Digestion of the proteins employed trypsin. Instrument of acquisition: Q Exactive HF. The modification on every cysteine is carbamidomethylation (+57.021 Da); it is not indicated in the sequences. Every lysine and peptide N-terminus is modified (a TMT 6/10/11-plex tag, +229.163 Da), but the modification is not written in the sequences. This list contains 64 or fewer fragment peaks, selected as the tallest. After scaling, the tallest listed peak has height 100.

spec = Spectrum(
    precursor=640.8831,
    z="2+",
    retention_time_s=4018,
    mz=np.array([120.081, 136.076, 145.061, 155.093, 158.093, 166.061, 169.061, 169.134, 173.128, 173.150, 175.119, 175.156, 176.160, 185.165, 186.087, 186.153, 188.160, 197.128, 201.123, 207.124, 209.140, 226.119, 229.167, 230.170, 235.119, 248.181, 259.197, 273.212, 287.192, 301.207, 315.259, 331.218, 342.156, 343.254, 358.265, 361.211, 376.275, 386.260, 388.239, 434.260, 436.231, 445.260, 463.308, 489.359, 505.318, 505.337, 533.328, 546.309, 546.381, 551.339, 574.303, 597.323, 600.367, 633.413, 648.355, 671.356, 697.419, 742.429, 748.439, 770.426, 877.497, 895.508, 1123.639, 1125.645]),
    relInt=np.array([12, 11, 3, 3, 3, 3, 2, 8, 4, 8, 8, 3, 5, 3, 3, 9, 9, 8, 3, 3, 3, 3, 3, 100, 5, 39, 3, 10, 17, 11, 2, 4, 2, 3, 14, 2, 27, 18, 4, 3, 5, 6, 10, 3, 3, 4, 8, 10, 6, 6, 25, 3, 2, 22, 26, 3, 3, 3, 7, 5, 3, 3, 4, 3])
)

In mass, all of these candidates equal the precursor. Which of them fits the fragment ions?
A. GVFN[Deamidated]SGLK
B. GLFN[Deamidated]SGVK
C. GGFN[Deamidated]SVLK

Answer A: GVFN[Deamidated]SGLK. Matched b and y ions by option: 10 for A, 2 for B and 3 for C.

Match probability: 99%
Peak labels:
376.275 → y1
489.359 → y2
546.381 → y3
633.413 → y4
748.439 → y5
895.508 → y6
287.192 → b1
386.260 → b2
533.328 → b3
648.355 → b4
877.497 → y6-H2O
259.197 → a1
358.265 → a2
505.337 → a3
120.081 → immonium F
230.170 → intact tag